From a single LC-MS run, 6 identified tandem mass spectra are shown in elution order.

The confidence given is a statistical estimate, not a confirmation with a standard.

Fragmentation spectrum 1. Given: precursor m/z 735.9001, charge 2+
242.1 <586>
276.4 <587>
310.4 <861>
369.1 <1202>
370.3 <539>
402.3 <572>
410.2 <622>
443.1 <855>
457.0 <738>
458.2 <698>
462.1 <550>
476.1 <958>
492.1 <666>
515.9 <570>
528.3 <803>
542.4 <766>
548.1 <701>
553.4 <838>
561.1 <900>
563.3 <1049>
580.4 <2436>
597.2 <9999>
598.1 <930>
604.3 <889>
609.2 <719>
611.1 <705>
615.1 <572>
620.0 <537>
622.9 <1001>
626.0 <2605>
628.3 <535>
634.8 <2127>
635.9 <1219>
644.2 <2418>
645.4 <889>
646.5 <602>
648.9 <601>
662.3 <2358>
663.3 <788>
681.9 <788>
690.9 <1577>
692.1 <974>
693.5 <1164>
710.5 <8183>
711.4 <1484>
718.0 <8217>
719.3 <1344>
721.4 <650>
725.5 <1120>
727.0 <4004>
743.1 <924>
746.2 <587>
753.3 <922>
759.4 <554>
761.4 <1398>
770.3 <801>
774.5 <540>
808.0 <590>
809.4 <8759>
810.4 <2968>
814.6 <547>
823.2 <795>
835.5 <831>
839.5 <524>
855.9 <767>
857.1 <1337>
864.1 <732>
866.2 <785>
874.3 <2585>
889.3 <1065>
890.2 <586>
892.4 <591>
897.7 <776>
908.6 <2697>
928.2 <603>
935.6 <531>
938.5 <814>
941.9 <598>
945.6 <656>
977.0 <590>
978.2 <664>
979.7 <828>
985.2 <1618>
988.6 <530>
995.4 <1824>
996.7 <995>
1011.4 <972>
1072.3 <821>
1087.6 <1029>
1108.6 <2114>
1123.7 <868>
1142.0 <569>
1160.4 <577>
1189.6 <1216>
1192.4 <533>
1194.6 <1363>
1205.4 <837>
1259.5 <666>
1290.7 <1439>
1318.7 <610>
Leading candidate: EAFQSVVLPAFEK(+6.02)
ID confidence: 0.99
Other contenders: none close
Chemical formula: C63[13C]6H105N15O20; Mass error: -0.3 ppm; Source protein: Enhancer of mRNA-decapping protein 4 (Edc4, Q3UJB9); Stretches of unproven order: E1-F3, P9-F11
Peak labels: 476.1 (b4+), 563.3 (b5+), 597.2 (y5+), 598.1 (y5+ 13C), 644.2 (b6-H2O+), 645.4 (b6-H2O+ 13C), 662.3 (b6+), 663.3 (b6+ 13C), 693.5 (y6-NH3+), 710.5 (y6+), 711.4 (y6+ 13C), 727.0 (prec-H2O++), 761.4 (b7+), 809.4 (y7+), 810.4 (y7+ 13C), 874.3 (b8+), 908.6 (y8+), 995.4 (y9+), 1123.7 (y10+), 1189.6 (b11+), 1318.7 (b12+)

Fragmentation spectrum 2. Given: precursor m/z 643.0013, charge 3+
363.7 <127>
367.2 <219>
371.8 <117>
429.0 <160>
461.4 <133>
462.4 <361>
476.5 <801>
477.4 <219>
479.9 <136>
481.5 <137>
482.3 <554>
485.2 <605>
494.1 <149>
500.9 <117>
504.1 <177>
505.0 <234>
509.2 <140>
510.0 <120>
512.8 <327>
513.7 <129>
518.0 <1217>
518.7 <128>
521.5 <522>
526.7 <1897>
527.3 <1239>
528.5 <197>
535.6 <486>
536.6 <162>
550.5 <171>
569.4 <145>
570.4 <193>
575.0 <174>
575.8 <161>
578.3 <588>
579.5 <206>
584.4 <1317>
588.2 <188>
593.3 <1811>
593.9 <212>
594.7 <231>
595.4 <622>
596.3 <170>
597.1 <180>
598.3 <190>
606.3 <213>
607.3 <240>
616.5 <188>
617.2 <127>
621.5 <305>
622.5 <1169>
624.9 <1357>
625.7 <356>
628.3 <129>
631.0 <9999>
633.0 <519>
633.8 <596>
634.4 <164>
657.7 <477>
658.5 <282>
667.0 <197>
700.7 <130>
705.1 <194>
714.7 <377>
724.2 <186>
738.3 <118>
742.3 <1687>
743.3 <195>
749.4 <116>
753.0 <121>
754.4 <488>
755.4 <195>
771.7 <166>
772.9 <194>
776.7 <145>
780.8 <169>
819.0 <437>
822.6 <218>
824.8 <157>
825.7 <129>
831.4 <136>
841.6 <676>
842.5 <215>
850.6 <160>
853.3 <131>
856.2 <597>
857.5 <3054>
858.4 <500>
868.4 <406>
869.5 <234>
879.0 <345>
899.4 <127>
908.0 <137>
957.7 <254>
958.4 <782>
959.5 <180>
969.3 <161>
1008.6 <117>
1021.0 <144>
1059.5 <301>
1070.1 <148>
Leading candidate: LNEHFLNTTDFLDTIK(+6.02)
ID confidence: 0.99
Other contenders: none close
Chemical formula: C81[13C]6H133N21O28; Mass error: -0.5 ppm; Source protein: Isocitrate dehydrogenase [NADP], mitochondrial (Idh2, P54071); Stretches of unproven order: L1-L6, T14-K16
Peak labels: 367.2 (y3+), 476.5 (b8-H2O++ or b8-NH3++), 482.3 (y4+), 485.2 (b8++), 526.7 (b9-H2O++), 584.4 (b10-H2O++), 593.3 (b10++), 595.4 (y5+), 596.3 (y5+ 13C), 742.3 (y6+), 743.3 (y6+ 13C), 754.4 (b6+), 755.4 (b6+ 13C), 857.5 (y7+), 858.4 (y7+ 13C), 868.4 (b7+), 869.5 (b7+ 13C), 958.4 (y8+), 959.5 (y8+ 13C), 1059.5 (y9+)

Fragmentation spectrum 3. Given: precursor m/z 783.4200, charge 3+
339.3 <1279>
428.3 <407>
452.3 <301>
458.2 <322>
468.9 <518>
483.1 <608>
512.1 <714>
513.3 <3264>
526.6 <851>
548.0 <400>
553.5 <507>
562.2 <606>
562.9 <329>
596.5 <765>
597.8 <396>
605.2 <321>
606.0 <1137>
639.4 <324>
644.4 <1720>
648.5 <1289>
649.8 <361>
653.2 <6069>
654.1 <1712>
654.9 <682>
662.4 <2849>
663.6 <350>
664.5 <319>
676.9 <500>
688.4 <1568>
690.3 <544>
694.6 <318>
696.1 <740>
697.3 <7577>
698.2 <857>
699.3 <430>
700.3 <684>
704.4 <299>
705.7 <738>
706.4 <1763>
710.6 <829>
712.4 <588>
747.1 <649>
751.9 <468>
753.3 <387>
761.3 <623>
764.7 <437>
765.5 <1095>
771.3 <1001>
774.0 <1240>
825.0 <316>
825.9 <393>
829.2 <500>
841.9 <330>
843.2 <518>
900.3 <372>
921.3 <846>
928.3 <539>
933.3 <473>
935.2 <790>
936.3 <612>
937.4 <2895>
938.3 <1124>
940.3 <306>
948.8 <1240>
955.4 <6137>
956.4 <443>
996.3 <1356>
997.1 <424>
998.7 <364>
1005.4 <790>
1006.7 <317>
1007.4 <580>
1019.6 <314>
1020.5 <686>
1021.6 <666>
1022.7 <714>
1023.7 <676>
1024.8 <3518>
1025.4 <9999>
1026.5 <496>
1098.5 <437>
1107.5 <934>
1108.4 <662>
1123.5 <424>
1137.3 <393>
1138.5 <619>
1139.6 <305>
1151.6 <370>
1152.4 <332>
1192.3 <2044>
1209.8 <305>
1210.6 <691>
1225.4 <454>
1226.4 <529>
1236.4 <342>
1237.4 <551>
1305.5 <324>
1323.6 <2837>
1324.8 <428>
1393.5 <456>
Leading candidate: ASGPGLNTTGVPASLPVEFTIDAK(+6.02)
ID confidence: 0.99
Other contenders: none close
Chemical formula: C98[13C]6H168N26O35; Mass error: +0.6 ppm; Source protein: Filamin-A (Flna, Q8BTM8); Stretches of unproven order: A1-L6, N7-V11, V17-E18, F19-T20, D22-K24
Peak labels: 339.3 (y3+), 452.3 (y4+), 483.1 (b6+), 513.3 (y9++), 526.6 (b12++), 606.0 (b14++), 653.2 (b15-H2O++), 662.4 (b15++), 688.4 (y13-H2O++), 697.3 (y13++), 700.3 (y6+), 710.6 (b16++), 771.3 (a9+), 928.3 (y8+), 937.4 (b11-H2O+), 938.3 (b11-H2O+ 13C), 948.8 (b20++), 955.4 (b11+), 956.4 (b11+ 13C), 996.3 (b21-H2O++), 1007.4 (y9-H2O+), 1025.4 (y9+), 1026.5 (y9+ 13C), 1123.5 (b13+), 1138.5 (y10+), 1139.6 (y10+ 13C), 1210.6 (b14+), 1323.6 (b15+), 1324.8 (b15+ 13C)

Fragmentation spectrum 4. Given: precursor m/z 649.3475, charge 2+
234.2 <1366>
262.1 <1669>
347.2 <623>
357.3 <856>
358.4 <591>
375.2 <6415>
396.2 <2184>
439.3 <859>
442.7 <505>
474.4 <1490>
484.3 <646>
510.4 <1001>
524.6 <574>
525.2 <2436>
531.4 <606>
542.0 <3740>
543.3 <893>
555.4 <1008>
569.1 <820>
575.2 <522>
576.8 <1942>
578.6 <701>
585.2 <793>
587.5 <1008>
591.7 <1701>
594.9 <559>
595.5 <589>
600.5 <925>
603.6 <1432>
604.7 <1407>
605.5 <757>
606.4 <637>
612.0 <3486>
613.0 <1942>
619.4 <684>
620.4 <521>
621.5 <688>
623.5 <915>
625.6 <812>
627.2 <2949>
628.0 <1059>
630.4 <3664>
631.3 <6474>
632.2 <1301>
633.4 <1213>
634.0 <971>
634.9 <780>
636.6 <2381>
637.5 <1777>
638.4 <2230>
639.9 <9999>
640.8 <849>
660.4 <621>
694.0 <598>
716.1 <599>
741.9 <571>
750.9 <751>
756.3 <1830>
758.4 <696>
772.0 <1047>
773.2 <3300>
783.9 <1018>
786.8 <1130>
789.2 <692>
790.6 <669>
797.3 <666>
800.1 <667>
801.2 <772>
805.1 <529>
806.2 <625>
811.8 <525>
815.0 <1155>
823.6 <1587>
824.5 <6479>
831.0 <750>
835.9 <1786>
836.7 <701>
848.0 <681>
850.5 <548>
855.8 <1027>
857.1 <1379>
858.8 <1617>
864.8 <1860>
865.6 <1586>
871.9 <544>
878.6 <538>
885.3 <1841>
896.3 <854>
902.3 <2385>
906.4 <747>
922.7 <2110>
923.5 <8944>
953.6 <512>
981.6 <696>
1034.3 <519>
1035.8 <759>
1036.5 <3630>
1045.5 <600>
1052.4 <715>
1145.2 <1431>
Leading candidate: NFIVWLEDQK(+6.02)
ID confidence: 0.99
Other contenders: none close
Chemical formula: C55[13C]6H90N14O17; Mass error: -0.4 ppm; Source protein: RNA transcription, translation and transport factor protein (RTRAF, Q9CQE8); Stretches of unproven order: N1-F2, D8-K10
Peak labels: 234.2 (a2+), 262.1 (b2+), 347.2 (a3+), 357.3 (b3-H2O+), 375.2 (b3+), 396.2 (y3+), 474.4 (b4+), 525.2 (y4+), 638.4 (y5+), 639.9 (prec-H2O++), 660.4 (b5+), 824.5 (y6+), 906.4 (y7-NH3+), 923.5 (y7+), 1036.5 (y8+)

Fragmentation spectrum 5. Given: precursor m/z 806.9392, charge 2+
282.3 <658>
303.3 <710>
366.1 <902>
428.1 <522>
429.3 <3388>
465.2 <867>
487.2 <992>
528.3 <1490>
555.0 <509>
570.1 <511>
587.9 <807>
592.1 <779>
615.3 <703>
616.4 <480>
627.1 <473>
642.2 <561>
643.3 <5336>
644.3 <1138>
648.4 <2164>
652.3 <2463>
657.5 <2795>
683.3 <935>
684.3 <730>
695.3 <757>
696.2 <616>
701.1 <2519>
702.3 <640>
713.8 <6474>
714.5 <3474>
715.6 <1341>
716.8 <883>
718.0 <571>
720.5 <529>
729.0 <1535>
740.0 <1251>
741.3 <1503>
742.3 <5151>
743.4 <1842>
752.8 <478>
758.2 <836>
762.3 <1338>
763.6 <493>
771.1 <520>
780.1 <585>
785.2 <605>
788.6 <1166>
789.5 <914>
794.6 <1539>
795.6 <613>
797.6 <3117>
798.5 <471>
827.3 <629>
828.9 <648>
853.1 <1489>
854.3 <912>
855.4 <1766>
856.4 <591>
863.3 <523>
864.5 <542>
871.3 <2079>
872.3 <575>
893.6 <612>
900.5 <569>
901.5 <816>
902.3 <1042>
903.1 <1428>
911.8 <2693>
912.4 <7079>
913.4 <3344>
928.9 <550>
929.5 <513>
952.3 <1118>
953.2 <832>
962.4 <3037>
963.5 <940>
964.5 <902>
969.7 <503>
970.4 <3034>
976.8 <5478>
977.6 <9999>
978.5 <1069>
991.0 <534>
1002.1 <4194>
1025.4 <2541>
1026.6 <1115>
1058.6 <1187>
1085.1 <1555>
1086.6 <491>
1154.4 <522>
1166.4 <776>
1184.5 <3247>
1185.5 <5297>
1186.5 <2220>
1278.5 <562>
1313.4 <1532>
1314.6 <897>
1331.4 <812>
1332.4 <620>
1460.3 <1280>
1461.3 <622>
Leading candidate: SVLQC(+57.02)LGIVDVFEK(+6.02)
ID confidence: 0.99
Other contenders: none close
Chemical formula: C66[13C]6H119N17O22S; Mass error: +0.1 ppm; Source protein: R86 (Serpinb9b, Q9DAV6); Stretches of unproven order: S1-V2, E13-K14
Peak labels: 428.1 (b4+), 429.3 (y3+), 528.3 (y4+), 570.1 (b5-H2O+), 643.3 (y5+), 644.3 (y5+ 13C), 657.5 (y11++), 683.3 (b6-H2O+), 701.1 (b6+), 713.8 (y12++), 741.3 (b7-NH3+), 742.3 (y6+), 743.4 (y6+ 13C), 758.2 (b7+), 797.6 (prec-H2O++), 855.4 (y7+), 856.4 (y7+ 13C), 871.3 (b8+), 872.3 (b8+ 13C), 912.4 (y8+), 913.4 (y8+ 13C), 952.3 (b9-H2O+), 953.2 (b9-H2O+ 13C), 970.4 (b9+), 1025.4 (y9+), 1026.6 (y9+ 13C), 1166.4 (b11-H2O+), 1184.5 (b11+), 1185.5 (y10+), 1186.5 (y10+ 13C), 1313.4 (y11+ or b12-H2O+), 1331.4 (b12+), 1332.4 (b12+ 13C)

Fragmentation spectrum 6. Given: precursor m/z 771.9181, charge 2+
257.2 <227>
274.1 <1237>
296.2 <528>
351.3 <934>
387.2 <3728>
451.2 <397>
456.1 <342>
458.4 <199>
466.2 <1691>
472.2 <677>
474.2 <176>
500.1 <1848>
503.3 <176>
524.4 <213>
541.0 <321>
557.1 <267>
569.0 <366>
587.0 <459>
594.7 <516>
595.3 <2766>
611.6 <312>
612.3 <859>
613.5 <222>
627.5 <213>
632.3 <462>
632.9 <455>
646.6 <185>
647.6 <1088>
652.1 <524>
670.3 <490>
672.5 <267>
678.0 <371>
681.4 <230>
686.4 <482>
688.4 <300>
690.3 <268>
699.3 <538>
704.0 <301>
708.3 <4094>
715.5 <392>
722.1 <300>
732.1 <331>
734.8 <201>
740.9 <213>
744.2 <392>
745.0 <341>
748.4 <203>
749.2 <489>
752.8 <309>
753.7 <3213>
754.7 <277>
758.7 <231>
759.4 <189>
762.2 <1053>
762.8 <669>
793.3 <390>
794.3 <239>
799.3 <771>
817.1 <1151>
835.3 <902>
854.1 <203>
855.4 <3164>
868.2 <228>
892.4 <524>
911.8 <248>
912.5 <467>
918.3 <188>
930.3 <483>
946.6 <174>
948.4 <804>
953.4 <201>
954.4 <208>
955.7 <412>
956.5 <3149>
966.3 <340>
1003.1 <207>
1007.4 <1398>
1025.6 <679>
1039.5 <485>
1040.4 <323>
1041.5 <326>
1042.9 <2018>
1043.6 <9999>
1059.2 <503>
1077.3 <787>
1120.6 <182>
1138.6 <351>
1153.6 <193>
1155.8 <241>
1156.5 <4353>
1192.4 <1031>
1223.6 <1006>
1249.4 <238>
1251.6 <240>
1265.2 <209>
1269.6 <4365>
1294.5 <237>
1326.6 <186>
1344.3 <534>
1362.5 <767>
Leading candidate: LC(+57.02)LISTFLEDGIR(+6.02)
ID confidence: 0.99
Other contenders: none close
Chemical formula: C62[13C]6H113N17O21S; Mass error: -0.2 ppm; Source protein: Surfeit locus protein 4 (Surf4, Q64310); Stretches of unproven order: L1-C2
Peak labels: 274.1 (b2+), 351.3 (y3+), 387.2 (b3+), 466.2 (y4+), 472.2 (a4+), 500.1 (b4+), 595.3 (y5+), 670.3 (b6-H2O+), 688.4 (b6+), 690.3 (y6-H2O+), 708.3 (y6+), 835.3 (b7+), 855.4 (y7+), 948.4 (b8+), 956.5 (y8+), 1043.6 (y9+), 1138.6 (y10-H2O+), 1156.5 (y10+), 1192.4 (b10+), 1249.4 (b11+), 1251.6 (y11-H2O+), 1269.6 (y11+), 1362.5 (b12+)

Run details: The sample derives from Mus musculus. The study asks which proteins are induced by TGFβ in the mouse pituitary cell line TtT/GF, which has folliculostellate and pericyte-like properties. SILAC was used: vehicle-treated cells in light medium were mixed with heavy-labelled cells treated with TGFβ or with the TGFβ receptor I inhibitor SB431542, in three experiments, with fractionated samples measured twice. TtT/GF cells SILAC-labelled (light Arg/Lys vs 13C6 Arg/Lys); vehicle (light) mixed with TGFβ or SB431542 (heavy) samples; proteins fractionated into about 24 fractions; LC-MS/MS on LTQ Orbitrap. Experimental condition: strain: TtT/GF; material: cultured cells; silac mix: vehicle (light) and TGFβ (heavy); fraction: fraction 4. enzyme=trypsin. Acquisition was done on LTQ Orbitrap. Fragment masses are of low resolution, good to about 0.5 m/z.